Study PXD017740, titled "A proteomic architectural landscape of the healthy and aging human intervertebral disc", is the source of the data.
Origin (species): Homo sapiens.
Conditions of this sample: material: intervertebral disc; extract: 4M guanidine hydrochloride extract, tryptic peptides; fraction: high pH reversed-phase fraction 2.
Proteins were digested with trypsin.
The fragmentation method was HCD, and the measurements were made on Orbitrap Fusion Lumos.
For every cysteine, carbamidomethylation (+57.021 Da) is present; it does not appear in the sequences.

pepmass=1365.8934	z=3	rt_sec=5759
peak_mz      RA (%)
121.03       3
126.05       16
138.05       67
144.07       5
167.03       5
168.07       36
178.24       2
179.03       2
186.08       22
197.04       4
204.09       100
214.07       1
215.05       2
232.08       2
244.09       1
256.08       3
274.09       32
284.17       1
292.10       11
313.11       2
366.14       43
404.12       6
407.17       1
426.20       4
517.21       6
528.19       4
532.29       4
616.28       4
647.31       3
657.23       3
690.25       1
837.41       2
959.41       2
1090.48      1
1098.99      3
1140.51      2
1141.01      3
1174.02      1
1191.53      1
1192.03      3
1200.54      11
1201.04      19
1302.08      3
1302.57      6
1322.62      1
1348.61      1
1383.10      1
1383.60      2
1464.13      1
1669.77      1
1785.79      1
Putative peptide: DQCIVDDITYNVNDTFHK, glycosylated (about 1899 Da of glycan, composition uncertain)
Posterior probability: 90%
Neutral mass: 4094.658 Da
Fragment assignments:
- y2, 284.17
- y4, 532.29
- y5, 647.31
- b2, 244.09
- b3, 404.12
- b4, 517.21
- b5, 616.28
- b8, 959.41
- HexNAc fragment oxonium, 138.05
- HexNAc fragment oxonium, 144.07
- HexNAc-2H2O oxonium, 168.07
- HexNAc-H2O oxonium, 186.08
- HexNAc oxonium, 204.09
- HexHexNAc oxonium, 366.14
- Hex2HexNAc oxonium, 528.19
- Y0^2, 1098.99
- Y1^2, 1200.54
- Y2^2, 1302.08
- Y3^2, 1383.10
- Y4^2, 1464.13
- Y1^2 13C, 1201.04
- Y2^2 13C, 1302.57
- Y3^2 13C, 1383.60